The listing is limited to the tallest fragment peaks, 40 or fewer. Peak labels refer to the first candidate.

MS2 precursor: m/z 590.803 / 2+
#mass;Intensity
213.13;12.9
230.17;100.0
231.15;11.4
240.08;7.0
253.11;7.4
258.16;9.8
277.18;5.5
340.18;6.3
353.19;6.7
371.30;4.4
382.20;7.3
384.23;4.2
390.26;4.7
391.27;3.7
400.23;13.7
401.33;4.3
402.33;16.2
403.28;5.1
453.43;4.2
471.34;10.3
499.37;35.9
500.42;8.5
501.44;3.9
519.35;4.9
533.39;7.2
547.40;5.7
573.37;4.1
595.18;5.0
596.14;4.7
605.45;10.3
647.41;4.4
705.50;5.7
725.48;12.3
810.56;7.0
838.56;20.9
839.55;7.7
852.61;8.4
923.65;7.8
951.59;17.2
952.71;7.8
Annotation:
y2 +PN: 230.17
b2 +HD: 253.11
b3 +F: 400.23
b4 +V: 499.37
b6 +PE: 725.48
b7 +L: 838.56
b8 +I: 951.59
y2-NH3: 213.13
b3-H2O: 382.20
a4: 471.34
a7: 810.56
a8: 923.65
b3 13C: 401.33
b4 13C: 500.42
b7 13C: 839.55
b8 13C: 952.71
Candidate peptides: {"HDFVPELIPN": "high, 99%"}
Modifications: none; Molecular formula: C55H81N13O16; Calculated mass: 1179.5924 Da; Matched intensity: 65%; Backbone bonds with an ion: 6 of 9; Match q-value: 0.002; Neutral mass: 1179.591 Da; Termini: one end was not made by the enzyme

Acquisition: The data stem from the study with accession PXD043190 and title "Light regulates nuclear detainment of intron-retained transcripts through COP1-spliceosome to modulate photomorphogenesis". Derived from Arabidopsis thaliana. Conditions of this sample: genotype: DCS4 overexpression (Flag tag); treatment: immunoprecipitation bait DCS4 (Flag tag). The sample was digested using trypsin. Run on Orbitrap Fusion, fragmented with HCD. MS2 resolution: low (0.5 m/z tolerance).